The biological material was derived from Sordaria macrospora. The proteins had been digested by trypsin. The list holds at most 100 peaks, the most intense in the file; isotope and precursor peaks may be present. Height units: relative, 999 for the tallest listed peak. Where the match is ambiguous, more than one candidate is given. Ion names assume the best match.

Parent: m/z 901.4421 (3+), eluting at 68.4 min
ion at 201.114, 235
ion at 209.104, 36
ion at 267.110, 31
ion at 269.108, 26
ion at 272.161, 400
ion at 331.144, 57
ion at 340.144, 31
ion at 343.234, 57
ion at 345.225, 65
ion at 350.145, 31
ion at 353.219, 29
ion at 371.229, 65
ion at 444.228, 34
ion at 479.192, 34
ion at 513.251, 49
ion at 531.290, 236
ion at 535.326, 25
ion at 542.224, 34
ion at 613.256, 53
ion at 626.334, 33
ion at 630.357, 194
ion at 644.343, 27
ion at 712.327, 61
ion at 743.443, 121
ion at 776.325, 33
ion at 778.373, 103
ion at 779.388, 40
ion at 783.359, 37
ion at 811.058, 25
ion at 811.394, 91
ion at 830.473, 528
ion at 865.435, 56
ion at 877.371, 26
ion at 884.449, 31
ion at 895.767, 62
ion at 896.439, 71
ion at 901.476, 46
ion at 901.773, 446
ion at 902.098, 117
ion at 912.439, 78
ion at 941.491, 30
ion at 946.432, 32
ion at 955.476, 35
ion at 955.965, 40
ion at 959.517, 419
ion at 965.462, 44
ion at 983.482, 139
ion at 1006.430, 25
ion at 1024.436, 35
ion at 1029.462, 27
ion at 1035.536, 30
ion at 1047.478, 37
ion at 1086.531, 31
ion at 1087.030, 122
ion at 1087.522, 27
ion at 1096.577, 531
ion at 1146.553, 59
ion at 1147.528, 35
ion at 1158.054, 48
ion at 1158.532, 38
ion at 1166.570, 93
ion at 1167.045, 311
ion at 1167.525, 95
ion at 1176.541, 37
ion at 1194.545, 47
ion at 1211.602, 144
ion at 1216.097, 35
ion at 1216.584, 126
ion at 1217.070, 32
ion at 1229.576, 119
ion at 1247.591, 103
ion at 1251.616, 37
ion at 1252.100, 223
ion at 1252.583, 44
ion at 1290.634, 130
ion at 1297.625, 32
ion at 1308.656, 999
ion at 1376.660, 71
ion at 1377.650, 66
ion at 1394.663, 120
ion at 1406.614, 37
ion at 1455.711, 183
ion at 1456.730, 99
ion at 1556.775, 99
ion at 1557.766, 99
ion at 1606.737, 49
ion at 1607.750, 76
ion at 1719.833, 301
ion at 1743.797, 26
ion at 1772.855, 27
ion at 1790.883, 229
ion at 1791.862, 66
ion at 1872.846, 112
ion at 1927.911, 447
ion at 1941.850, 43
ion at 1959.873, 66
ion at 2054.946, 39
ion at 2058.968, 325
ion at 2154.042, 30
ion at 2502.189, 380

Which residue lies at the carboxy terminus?
Arginine, symbol R.

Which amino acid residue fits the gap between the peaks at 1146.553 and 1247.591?
A gap of 101.038 fits threonine (T), residue mass 101.048.

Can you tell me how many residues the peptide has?
Residues: 24.

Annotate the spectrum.
345.23 y3, 531.29 y5, 630.36 y6, 743.44 y7, 830.47 y8, 959.52 y9, 1096.58 y10, 1211.60 y11, 1308.66 y12, 1455.71 y13, 1556.78 y14, 1719.83 y15, 1790.88 y16, 2058.97 y18, 811.06 y21^3, 2502.19 y22, 272.16 b3, 371.23 b4, 644.34 b6, 912.44 b8, 983.48 b9, 1146.55 b10, 1247.59 b11, 1394.66 b12, 1606.74 b14, 1743.80 b15, 1872.85 b16, 1959.87 b17, 1290.63 y12-H2O, 1772.86 y16-H2O, 955.97 y17-NH3^2, 353.22 b4-H2O, 513.25 b5-H2O, 626.33 b6-H2O, 965.46 b9-H2O, 1229.58 b11-H2O, 1376.66 b12-H2O, 1941.85 b17-H2O, 2054.95 b18-H2O, 343.23 a4, 884.45 a8, 895.77 p-NH3^3, 209.10 internal-HA, 267.11 internal-HE, 269.11 internal-MH, 331.14 internal-AVC(+57.02), 340.14 internal-MHA, 350.15 internal-PDH, 444.23 internal-IAVC(+57.02), 479.19 internal-PDHE, 542.22 internal-C(+57.02)LMH, 1557.77 y14+i, 1607.75 b14+i

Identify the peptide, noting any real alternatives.
SIAVC(+57.02)LMHAYTFPDHESLVGEVAR
Probability correct: 99%